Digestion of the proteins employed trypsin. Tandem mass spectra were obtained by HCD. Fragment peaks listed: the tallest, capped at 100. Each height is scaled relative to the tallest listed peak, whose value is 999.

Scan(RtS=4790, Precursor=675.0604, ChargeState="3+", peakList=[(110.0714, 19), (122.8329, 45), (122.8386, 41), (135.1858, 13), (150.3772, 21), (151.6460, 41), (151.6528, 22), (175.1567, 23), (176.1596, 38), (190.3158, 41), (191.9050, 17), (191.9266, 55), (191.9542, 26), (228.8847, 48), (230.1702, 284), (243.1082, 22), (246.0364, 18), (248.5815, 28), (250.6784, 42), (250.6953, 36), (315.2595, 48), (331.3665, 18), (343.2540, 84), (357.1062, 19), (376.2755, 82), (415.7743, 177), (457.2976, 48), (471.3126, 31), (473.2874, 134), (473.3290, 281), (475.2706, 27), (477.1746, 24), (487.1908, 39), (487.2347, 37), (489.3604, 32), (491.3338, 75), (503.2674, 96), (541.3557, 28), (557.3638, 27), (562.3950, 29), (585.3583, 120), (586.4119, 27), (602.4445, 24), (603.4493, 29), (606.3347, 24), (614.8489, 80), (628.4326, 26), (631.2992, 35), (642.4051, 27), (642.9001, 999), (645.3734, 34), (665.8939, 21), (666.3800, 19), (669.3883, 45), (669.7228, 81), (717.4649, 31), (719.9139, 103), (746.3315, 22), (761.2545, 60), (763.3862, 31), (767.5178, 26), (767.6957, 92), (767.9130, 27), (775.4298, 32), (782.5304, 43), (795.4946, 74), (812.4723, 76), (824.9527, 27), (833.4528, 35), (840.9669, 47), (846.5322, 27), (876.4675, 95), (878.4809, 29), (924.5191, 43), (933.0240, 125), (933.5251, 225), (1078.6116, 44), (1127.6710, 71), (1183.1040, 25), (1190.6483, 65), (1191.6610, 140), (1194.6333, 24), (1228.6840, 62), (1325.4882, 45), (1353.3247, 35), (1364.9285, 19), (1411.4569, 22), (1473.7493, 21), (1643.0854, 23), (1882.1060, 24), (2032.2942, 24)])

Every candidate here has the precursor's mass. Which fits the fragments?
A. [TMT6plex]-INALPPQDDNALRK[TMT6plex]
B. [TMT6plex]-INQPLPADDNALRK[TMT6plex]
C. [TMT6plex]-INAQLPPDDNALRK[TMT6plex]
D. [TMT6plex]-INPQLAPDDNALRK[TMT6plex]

B, namely [TMT6plex]-INQPLPADDNALRK[TMT6plex]. Matches among the b and y ions: 7 for A, 12 for B, 7 for C and 10 for D.

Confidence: 95%
Peak identities:
mz,ion
230.17,cleaved tag
315.26,a1+
343.25,b1+
376.28,y1+
415.77,y5++
457.30,b2+
473.29,y6++
557.36,a3+
585.36,b3+
606.33,y9-NH3++
614.85,y9++
628.43,y3-NH3+
669.39,p-NH3+++
669.72,p-NH3+++ iso1
719.91,y11++
775.43,y12-NH3++
795.49,b5+
840.97,y13++
1078.61,b8+
1228.68,y9+